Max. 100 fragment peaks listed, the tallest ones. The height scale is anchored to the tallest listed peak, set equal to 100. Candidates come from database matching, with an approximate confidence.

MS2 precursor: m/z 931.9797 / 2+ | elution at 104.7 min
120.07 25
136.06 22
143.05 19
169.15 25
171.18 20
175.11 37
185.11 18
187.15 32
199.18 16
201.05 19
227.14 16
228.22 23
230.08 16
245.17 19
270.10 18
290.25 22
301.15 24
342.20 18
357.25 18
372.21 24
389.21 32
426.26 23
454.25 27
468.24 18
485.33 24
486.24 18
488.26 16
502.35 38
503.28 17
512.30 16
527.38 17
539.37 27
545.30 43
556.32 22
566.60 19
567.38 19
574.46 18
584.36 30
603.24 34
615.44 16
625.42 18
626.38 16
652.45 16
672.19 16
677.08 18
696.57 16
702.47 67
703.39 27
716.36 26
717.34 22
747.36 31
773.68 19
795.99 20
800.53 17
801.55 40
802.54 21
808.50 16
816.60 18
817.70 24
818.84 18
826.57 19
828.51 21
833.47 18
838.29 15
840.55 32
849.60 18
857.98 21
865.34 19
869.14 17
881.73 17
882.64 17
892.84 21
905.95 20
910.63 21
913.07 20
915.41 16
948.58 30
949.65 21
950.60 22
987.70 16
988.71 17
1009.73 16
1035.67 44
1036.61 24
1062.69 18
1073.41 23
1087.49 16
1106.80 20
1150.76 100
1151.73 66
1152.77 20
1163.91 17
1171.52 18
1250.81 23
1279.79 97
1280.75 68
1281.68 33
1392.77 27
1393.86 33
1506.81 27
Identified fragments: y1 (175.11); y2 (290.25); y3 (389.21); y4 (502.35); y5 (615.44); y6 (702.47); y7 (801.55); y8 (948.58); y9 (1035.67); y10 (1150.76); y11 (1279.79); y12 (1392.77); y13 (1506.81); b2 (171.18); b3 (228.22); b4 (357.25); b6 (584.36); b8 (828.51); b9 (915.41); y3-NH3 (372.21); y4-NH3 (485.33); b5-NH3 (454.25); a6 (556.32); immonium F (120.07); y4 13C (503.28); y6 13C (703.39); y7 13C (802.54); y8 13C (949.65); y9 13C (1036.61); y10 13C (1151.73); y11 13C (1280.75)
Putative peptide: VAGENLEDSFVSLLVDR, firm
Modified residues: none
Formula: C81H131N21O29
Theoretical neutral mass: 1861.9422 Da
Error: +1.4 ppm
Share of listed intensity explained: 43%
Backbone bonds with an ion: 15 of 16
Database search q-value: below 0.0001
Order not fixed by the main ion series: V1-A2

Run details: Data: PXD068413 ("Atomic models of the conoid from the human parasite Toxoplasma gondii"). Derived from Toxoplasma gondii. The proteins had been digested by trypsin. Instrument used: Orbitrap Eclipse. The fragment scans are low resolution (about ±0.5 m/z).